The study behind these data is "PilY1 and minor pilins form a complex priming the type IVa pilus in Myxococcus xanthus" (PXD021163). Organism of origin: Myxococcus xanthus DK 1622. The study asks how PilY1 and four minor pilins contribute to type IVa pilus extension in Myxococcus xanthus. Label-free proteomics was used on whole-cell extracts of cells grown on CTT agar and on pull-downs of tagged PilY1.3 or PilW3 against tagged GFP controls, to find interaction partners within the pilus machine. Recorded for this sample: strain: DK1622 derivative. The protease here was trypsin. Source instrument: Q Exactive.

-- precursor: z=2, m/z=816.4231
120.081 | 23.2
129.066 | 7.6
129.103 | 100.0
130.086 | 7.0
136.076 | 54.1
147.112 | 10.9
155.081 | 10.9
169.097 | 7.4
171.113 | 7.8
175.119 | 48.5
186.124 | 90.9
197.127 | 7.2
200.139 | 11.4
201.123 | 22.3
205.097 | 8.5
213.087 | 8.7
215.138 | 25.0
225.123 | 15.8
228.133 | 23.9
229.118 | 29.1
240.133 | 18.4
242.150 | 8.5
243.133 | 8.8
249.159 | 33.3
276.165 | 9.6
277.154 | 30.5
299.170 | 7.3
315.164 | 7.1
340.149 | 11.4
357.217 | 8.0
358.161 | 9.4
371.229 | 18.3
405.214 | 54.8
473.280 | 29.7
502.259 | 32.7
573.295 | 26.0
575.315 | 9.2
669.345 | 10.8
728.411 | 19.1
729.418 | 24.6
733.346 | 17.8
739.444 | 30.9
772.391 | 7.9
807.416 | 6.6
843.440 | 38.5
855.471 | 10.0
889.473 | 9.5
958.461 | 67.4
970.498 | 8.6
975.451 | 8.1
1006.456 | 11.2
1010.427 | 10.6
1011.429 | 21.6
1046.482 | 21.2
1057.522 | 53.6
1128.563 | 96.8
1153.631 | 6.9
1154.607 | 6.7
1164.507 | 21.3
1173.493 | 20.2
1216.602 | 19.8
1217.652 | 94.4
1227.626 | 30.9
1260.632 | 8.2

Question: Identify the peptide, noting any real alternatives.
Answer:
1. YLQVAVDAAQAPETR 0.99

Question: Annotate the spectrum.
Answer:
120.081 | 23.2 n/a
129.066 | 7.6 n/a
129.103 | 100.0 n/a
130.086 | 7.0 n/a
136.076 | 54.1 imm Y
147.112 | 10.9 n/a
155.081 | 10.9 n/a
169.097 | 7.4 internal AP
171.113 | 7.8 internal VA
175.119 | 48.5 y_1
186.124 | 90.9 n/a
197.127 | 7.2 n/a
200.139 | 11.4 internal QV-28
201.123 | 22.3 n/a
205.097 | 8.5 n/a
213.087 | 8.7 n/a
215.138 | 25.0 n/a
225.123 | 15.8 n/a
228.133 | 23.9 internal QV
229.118 | 29.1 n/a
240.133 | 18.4 n/a
242.150 | 8.5 internal LQ
243.133 | 8.8 n/a
249.159 | 33.3 a_2
276.165 | 9.6 y_2
277.154 | 30.5 b_2
299.170 | 7.3 internal QVA
315.164 | 7.1 n/a
340.149 | 11.4 n/a
357.217 | 8.0 n/a
358.161 | 9.4 n/a
371.229 | 18.3 n/a
405.214 | 54.8 b_3
473.280 | 29.7 n/a
502.259 | 32.7 y_4
573.295 | 26.0 y_5
575.315 | 9.2 b_5
669.345 | 10.8 y_13-18(2+)
728.411 | 19.1 n/a
729.418 | 24.6 n/a
733.346 | 17.8 n/a
739.444 | 30.9 n/a
772.391 | 7.9 y_7
807.416 | 6.6 parent-18(2+)
843.440 | 38.5 y_8
855.471 | 10.0 n/a
889.473 | 9.5 n/a
958.461 | 67.4 y_9
970.498 | 8.6 n/a
975.451 | 8.1 n/a
1006.456 | 11.2 n/a
1010.427 | 10.6 n/a
1011.429 | 21.6 n/a
1046.482 | 21.2 n/a
1057.522 | 53.6 y_10
1128.563 | 96.8 y_11
1153.631 | 6.9 n/a
1154.607 | 6.7 n/a
1164.507 | 21.3 n/a
1173.493 | 20.2 n/a
1216.602 | 19.8 n/a
1217.652 | 94.4 n/a
1227.626 | 30.9 b_12
1260.632 | 8.2 n/a

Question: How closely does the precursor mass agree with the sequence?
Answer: Referenced to the computed m/z of 816.4230, the error is +0.1 ppm.